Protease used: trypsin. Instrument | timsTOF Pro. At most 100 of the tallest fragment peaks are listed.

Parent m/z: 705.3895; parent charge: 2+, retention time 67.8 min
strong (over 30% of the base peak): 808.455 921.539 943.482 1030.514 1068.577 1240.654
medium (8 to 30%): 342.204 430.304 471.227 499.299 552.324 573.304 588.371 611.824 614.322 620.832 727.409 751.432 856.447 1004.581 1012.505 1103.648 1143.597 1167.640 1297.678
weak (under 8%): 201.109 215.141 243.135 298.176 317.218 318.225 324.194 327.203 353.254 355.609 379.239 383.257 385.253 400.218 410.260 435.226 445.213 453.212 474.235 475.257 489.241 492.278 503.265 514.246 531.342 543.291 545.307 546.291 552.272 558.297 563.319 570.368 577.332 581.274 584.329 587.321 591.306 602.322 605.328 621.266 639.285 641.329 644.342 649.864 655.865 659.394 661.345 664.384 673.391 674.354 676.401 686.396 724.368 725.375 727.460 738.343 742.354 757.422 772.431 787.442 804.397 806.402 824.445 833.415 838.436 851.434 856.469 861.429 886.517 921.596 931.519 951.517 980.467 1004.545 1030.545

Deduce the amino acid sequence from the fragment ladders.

In neutral form, the 2+ precursor at m/z 705.3895 has a mass of 1408.764 Da.

For the y series, read from the C-terminus and start from water plus a proton (19.018):
y? 317.218: +298.200 = an open gap
y? 430.304: +113.086 = L/I
y? 531.342: +101.038 = T
y? 588.371: +57.029 = G
y? 751.432: +163.061 = Y
y? 808.455: +57.023 = G
y? 921.539: +113.084 = L/I
y? 1068.577: +147.038 = M(+15.99)
y? 1167.640: +99.063 = V
What is left from the last y ion to MH+: 242.13 = a gap, perhaps E + L/I, or K + N

b ladder as read from the N-terminus, with a proton (1.007) as the base:
b2 243.135: +242.128 = a gap, perhaps E + L/I, or K + N
b3 342.204: +99.069 = V
b4 489.241: +147.037 = M(+15.99)
b5 602.322: +113.081 = L/I
b? 980.467: +378.145 = an open gap

These singly charged ions give only part of the sequence: <242.128>VM[+15.9949]LGYGTL<298.200>. Mass does not tell L from I, so L stands for either.

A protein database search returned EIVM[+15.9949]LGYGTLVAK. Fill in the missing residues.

Gap 242.128 -> EI (242.127)
Gap 298.200 -> VAK (298.200)
The peptide's calculated mass is 1408.764 Da.

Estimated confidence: 0.99
What each peak is: {"317.218": "y3", "430.304": "y4", "531.342": "y5", "588.371": "y6", "751.432": "y7", "808.455": "y8", "921.539": "y9", "1068.577": "y10", "1167.640": "y11", "584.329": "y11²⁺", "243.135": "b2", "342.204": "b3", "489.241": "b4", "602.322": "b5", "980.467": "b9", "570.368": "y6-H2O", "1004.581": "y10-CH4SO", "1103.648": "y11-CH4SO", "552.324": "y11-CH4SO²⁺", "324.194": "b3-H2O", "471.227": "b4-H2O", "641.329": "b6-H2O", "804.397": "b7-H2O", "861.429": "b8-H2O", "215.141": "a2", "673.391": "parent-CH4SO²⁺", "435.226": "internal YGTL"}